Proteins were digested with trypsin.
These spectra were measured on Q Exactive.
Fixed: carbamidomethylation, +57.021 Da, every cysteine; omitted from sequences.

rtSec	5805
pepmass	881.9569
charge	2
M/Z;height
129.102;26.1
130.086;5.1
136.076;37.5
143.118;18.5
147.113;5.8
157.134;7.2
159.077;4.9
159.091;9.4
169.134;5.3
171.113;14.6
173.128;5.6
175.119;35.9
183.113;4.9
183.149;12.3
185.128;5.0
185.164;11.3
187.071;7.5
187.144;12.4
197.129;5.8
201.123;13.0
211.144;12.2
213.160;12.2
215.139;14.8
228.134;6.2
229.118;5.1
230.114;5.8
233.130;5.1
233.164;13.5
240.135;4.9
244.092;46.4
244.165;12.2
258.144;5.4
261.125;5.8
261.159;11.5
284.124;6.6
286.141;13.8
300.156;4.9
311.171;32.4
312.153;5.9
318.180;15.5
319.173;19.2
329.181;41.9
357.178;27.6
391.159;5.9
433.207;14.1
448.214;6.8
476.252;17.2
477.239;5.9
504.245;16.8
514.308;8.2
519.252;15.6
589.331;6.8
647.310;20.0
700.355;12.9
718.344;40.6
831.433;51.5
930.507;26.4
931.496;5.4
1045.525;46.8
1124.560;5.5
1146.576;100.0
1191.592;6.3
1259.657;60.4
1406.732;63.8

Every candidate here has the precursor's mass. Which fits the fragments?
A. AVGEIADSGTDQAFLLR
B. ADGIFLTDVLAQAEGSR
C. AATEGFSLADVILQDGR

B, ADGIFLTDVLAQAEGSR. Matches (b and y ions) = 5 for A, 16 for B and 1 for C.

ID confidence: probable, 90%
Interpreted peaks: 175.12 [y1], 319.17 [y3], 448.21 [y4], 519.25 [y5], 647.31 [y6], 718.34 [y7], 831.43 [y8], 930.51 [y9], 1045.53 [y10], 1146.58 [y11], 1259.66 [y12], 1406.73 [y13], 187.07 [b2], 244.09 [b3], 357.18 [b4], 504.25 [b5], 159.08 [a2], 329.18 [a4], 476.25 [a5], 143.12 [GI-CO internal], 157.13 [LA-CO internal], 171.11 [GI internal], 185.13 [LA internal], 185.16 [VL-CO internal], 187.14 [LT-CO internal], 197.13 [LT-H2O internal], 213.16 [VL internal], 215.14 [LT internal], 233.16 [IF-CO internal], 261.16 [IF internal], 286.14 [DGI internal], 318.18 [GIF internal], 433.21 [DGIF internal]